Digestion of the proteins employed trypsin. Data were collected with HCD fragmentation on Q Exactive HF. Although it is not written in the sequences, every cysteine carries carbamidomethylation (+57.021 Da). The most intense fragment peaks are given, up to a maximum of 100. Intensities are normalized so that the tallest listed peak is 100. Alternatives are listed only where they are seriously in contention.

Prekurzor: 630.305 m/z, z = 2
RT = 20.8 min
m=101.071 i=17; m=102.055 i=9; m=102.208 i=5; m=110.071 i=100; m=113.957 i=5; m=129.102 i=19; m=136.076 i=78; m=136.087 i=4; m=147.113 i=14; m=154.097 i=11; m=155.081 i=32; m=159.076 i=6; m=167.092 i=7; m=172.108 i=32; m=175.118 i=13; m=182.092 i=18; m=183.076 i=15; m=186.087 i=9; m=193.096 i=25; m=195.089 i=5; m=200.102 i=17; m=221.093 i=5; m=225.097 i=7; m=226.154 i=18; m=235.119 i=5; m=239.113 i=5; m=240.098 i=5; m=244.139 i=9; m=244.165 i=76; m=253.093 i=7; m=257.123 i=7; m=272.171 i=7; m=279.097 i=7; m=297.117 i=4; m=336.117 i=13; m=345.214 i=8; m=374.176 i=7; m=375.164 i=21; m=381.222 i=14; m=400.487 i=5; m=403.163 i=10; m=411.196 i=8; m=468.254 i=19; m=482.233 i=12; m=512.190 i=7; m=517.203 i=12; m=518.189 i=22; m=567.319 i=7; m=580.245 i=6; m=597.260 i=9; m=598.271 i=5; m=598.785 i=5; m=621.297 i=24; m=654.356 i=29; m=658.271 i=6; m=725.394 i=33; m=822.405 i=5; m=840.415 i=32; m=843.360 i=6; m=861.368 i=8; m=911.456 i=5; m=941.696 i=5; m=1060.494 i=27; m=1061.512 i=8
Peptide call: QAGYDASVSHPK - 99%
PTMs: none; Explained intensity: 76%; Cleavages seen: 10 of 11
Labelled peaks:
y1+ +K 147.11
y2+ +P 244.17
y3+ +H 381.22
y4+ +S 468.25
y5+ +V 567.32
y6+ +S 654.36
y7+ +A 725.39
y8+ +D 840.42
y10+ +GY 1060.49
b2+ +QA 200.10
b3+ +G 257.12
y1-H2O+ 129.10
y2-H2O+ 226.15
y8-H2O+ 822.41
b2-H2O+ 182.09
b2-NH3+ 183.08
b3-H2O+ 239.11
b3-NH3+ 240.10
b4-NH3+ 403.16
b5-H2O+ 517.20
b5-NH3+ 518.19
b9-H2O+ 861.37
a1+ 101.07
a2+ 172.11
prec-H2O++ 621.30
internal-AS 159.08
internal-GY-CO 193.10
internal-GY 221.09
internal-SH 225.10
internal-HP 235.12
internal-YD 279.10
internal-GYD 336.12
internal-SVSH 411.20
H immonium 110.07
Y immonium 136.08